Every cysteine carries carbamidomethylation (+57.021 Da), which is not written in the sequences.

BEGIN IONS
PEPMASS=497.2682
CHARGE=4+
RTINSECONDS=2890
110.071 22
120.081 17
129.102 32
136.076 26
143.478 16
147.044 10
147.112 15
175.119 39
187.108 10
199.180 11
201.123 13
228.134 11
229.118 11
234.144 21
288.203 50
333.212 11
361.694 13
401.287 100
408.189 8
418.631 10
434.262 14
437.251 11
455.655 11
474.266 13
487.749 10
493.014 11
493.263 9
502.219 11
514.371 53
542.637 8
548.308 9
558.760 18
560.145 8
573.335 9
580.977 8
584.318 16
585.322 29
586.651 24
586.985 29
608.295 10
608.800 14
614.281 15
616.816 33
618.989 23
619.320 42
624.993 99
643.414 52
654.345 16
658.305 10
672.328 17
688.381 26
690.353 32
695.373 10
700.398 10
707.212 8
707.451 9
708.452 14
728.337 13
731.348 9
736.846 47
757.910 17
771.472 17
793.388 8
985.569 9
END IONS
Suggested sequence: IDDKDASQKDVQELLLR
Confidence: 99%
Elemental formula: C84H144N24O31; Calculated monoisotopic mass: 1985.0429 Da; Share of listed intensity explained: 53%; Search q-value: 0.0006; Protein: Chromosome condensation protein dpy-27 (dpy-27, P48996); Neutral mass: 1985.044 Da; Order not shown by the fragments: S7-K9
Peak identities: y1+ at 175.119, y2+ at 288.203, y3+ at 401.287, y4+ at 514.371, y5+ at 643.414, y6+ at 771.472, y8+ at 985.569, y12++ at 700.398, y13++ at 757.910, y14+++ at 548.308, y15+++ at 586.651, y16+++ at 624.993, b2+ at 229.118, b6+ at 658.305, b10++ at 558.760, b11++ at 608.295, b12++ at 672.328, b13++ at 736.846, b14++ at 793.388, b13-NH3++ at 728.337, a2+ at 201.123, parent-NH3++++ at 493.014, internal-VQ at 228.134, parent-NH3++++ 13C at 493.263, y15+++ 13C at 586.985, b11++ 13C at 608.800

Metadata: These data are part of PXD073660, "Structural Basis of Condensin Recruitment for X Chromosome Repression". Species sampled: Caenorhabditis elegans. The study asks how the C. elegans dosage compensation condensin IDC is recruited to the X chromosomes and identifies SDC-3 as an adaptor binding the DPY-27 elbow. Purified recombinant condensin IDC subcomplexes and SDC-3 fragments were cross-linked with BS3 and analysed by cross-linking mass spectrometry to support cryo-EM structural modelling. Experimental condition: treatment: BS3 cross-linking; dose: 0.5 mM BS3; extract: in-gel trypsin digest of cross-linked bands. The digestion used trypsin. MS/MS acquired on Orbitrap Ascend.